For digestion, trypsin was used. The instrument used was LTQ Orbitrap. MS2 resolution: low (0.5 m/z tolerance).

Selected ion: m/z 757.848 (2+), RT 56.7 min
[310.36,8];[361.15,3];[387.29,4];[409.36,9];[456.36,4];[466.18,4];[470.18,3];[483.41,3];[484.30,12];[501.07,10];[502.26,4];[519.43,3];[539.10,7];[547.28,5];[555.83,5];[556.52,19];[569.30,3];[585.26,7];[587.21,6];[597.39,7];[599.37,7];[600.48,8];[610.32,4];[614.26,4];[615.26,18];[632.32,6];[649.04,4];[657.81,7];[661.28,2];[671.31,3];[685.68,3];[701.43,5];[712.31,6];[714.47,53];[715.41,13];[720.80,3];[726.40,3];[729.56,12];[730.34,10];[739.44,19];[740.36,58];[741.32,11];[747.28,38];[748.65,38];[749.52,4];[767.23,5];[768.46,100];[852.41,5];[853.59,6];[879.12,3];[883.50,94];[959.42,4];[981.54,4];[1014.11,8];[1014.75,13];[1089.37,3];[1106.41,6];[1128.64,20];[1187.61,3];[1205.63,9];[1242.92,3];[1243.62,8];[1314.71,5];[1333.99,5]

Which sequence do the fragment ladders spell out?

The uncharged mass of the precursor at m/z 757.848 (2+) is 1513.681 Da.

y ions in order from the C-terminus, measured from water plus a proton (19.018):
y2 310.36: +291.34 = tentatively C(+57.02) + M, or K/Q + Y, order unknown
y3 409.36: +99.00 = V
y4 556.52: +147.16 = F
y5 671.31: +114.79 = D
y6 768.46: +97.15 = P
y7 883.50: +115.04 = D
y8 1014.75: +131.25 = M
y9 1128.64: +113.89 = N
y10 1243.62: +114.98 = D
y11 1314.71: +71.09 = A
Gap from the last y ion to MH+: 199.98 = tentatively A + E, or L/I + S, or T + V, order unknown

b fragments, read from the N-terminus, starting with one proton (1.007):
b 387.29: +386.28 = an unassigned stretch
b 501.07: +113.78 = N
b 632.32: +131.25 = M
b 747.28: +114.96 = D
b 959.42: +212.14 = tentatively D + P, or L/I + V, order unknown
b 1106.41: +146.99 = F
b 1205.63: +99.22 = V
Going from the last b ion to the whole peptide (MH+ minus water): 291.05 = tentatively C(+57.02) + M, or K/Q + Y, order unknown

Combined: <gap 199.98>ADNMDPDFV<gap 291.34>. These steps give only the mass of each gap.

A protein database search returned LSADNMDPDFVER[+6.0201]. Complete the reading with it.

The gap of 199.98 is LS, calculated 200.116.
The gap of 291.34 is ER[+6.0201], calculated 291.164.
The whole peptide comes to 1513.681 Da, against 1513.681 measured.

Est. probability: 0.99
Labelled peaks: y2 at 310.36, b4 at 387.29, y3 at 409.36, b5-H2O at 483.41, b5-NH3 at 484.30, b5 at 501.07, b5 iso1 at 502.26, y4 at 556.52, b6-H2O at 614.26, b6-NH3 at 615.26, b6 at 632.32, y5 at 671.31, y12²⁺ at 701.43, b7-H2O at 729.56, b7 at 747.28, precursor-H2O²⁺ at 748.65, y6 at 768.46, y7 at 883.50, b9 at 959.42, y8 at 1014.75, b10-NH3 at 1089.37, b10 at 1106.41, y9 at 1128.64, b11-H2O at 1187.61, b11 at 1205.63, y10 at 1243.62, y11 at 1314.71